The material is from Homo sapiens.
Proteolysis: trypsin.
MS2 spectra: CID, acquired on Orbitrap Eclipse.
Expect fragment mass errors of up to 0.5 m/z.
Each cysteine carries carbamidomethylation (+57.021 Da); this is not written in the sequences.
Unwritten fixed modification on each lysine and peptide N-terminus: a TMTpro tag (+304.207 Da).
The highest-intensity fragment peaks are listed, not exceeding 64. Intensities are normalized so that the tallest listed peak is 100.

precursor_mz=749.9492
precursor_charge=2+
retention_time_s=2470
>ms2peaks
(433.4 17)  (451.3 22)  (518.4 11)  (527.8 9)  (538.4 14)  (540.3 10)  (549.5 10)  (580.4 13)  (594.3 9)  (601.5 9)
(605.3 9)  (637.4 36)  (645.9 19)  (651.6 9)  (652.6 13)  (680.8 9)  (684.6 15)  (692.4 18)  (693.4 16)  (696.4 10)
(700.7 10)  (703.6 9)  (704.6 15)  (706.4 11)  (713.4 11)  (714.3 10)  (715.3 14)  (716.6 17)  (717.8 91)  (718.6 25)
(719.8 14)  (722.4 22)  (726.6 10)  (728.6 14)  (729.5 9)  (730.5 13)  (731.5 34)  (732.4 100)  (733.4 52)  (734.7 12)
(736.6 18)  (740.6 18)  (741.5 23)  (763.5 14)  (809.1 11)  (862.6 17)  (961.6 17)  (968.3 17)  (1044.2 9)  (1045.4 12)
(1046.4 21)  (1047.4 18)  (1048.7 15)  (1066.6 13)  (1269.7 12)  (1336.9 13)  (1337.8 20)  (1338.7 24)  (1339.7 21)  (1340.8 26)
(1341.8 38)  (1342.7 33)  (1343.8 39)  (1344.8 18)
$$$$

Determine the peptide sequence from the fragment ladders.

Given a precursor m/z of 749.9492 and a charge of 2+, the neutral mass equals 1497.884 Da.

Stepping through the y ions from the C-terminus, beginning from water plus a proton (19.018):
y1 451.3: +432.3 = K(+304.21)
y2 538.4: +87.1 = S
y3 637.4: +99.0 = V
y4 736.6: +99.2 = V
y? 1066.6: +330.0 = a gap, not read here
Step from the final y ion to the whole peptide (MH+): 432.3 = Q with the terminal +304.21

From the N-terminus, the b series, with one proton (1.007) as its origin:
b? 692.4: +691.4 = a gap, not read here
b? 763.5: +71.1 = A
b? 862.6: +99.1 = V
b? 961.6: +99.0 = V
What is left from the last b ion to MH+ less water: 519.3 = maybe K(+304.21) + S; order not shown

Across the two ladders, b 692.4 to the complement of y 1066.6: 259.1 = maybe C(+57.02) + V, or M + Q; order not shown

Reading, N- to C-terminus: Q{259.1}AVVSK (unresolved stretches are given as masses).

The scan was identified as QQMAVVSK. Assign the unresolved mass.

259.1 Da is QM, whose residues add up to 259.099.
Its calculated mass is 1497.883 Da, and the precursor gives 1497.884.

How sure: secure
Marked peaks:
433.4,b(1)+ or y(1)-H2O+
451.3,y(1)+
538.4,y(2)+
637.4,y(3)+
692.4,b(3)+
736.6,y(4)+
763.5,b(4)+
862.6,b(5)+
961.6,b(6)+
1048.7,b(7)+ or y(7)-H2O+
1066.6,y(7)+